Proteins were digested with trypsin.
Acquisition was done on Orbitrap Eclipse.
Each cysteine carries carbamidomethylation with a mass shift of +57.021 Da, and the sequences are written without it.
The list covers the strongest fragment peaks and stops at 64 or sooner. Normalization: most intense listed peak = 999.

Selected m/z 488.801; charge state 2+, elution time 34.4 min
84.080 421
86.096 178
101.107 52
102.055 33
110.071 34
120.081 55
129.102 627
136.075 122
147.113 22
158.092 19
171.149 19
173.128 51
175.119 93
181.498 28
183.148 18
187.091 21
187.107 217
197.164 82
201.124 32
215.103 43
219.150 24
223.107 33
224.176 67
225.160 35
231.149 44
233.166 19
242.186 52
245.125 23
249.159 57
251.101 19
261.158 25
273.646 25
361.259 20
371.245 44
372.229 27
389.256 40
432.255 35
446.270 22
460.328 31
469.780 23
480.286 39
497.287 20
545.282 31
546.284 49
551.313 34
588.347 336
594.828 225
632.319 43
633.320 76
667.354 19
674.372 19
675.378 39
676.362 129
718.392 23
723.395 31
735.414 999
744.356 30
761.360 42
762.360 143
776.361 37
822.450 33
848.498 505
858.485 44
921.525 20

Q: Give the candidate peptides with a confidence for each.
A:
  KLFVGGLSR: 0.99

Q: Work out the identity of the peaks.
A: 84.080 -> imm. K-NH3; 86.096 -> imm. L/I; 101.107 -> a1; 120.081 -> imm. F; 158.092 -> y1-NH3; 173.128 -> internal LS-CO; 175.119 -> y1; 201.124 -> internal LS; 224.176 -> b2-H2O; 225.160 -> b2-NH3; 233.166 -> internal LF-CO; 242.186 -> b2; 245.125 -> y2-NH3; 261.158 -> internal LF; 361.259 -> a3; 371.245 -> b3-H2O; 372.229 -> b3-NH3; 389.256 -> b3; 432.255 -> y4; 480.286 -> precursor-NH3^2+; 588.347 -> y6; 718.392 -> y7-NH3; 735.414 -> y7; 848.498 -> y8

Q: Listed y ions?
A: y1, y4, y6, y7 and y8.

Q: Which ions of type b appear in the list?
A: b2 and b3.

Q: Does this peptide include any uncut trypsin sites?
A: 1: after K1.